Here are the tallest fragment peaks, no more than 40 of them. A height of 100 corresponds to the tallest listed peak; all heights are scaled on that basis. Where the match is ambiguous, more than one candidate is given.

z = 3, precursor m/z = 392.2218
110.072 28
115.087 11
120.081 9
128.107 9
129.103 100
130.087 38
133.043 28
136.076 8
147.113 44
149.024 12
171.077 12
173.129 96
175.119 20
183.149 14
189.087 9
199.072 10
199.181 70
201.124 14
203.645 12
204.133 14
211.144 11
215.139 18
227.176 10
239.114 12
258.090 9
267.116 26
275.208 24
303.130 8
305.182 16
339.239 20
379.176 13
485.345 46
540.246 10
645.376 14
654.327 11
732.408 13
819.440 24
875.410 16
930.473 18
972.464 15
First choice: LIESSC(cam)PLKK
Match probability: 99%
Runners-up: -
Modifications: carbamidomethylation on C6 | Chemical formula: C51H91N13O16S | Precursor mass error: +0.7 ppm | Share of listed intensity explained: 50% | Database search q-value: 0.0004 | Source protein: tRNA (guanine(10)-N(2))-methyltransferase TRMT11 (LOC118270009, A0A9R0D5Z8) | Protein positions: 122-131 | Species: Spodoptera frugiperda | Observed mass: 1173.644 Da | Cleavage: one end was not made by the enzyme
What each peak is: 129.103 (y1-H2O); 130.087 (y1-NH3); 133.043 (immonium C(cam)); 147.113 (y1); 199.181 (a2); 227.176 (b2); 275.208 (y2); 339.239 (PLK internal); 485.345 (y4); 645.376 (y5); 732.408 (y6); 819.440 (y7); 930.473 (y8-H2O)

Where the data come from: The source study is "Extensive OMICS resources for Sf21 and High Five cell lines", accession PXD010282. Organisms in this study: Spodoptera frugiperda and Trichoplusia ni. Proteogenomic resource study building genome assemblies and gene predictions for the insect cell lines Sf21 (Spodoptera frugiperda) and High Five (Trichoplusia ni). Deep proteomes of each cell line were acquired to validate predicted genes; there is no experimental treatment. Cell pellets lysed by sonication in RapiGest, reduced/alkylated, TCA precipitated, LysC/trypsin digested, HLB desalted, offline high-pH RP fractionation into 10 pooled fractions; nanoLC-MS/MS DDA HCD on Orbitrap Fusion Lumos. Sample conditions: strain: Sf21; material: cells; extract: tryptic peptides, high pH reversed-phase prefractionated; method: MaxQuant Andromeda peak list, HCD FTMS. Cleaved with trypsin. Peaks come from MaxQuant's processed lists, in which most multiply charged fragments are given as 1+.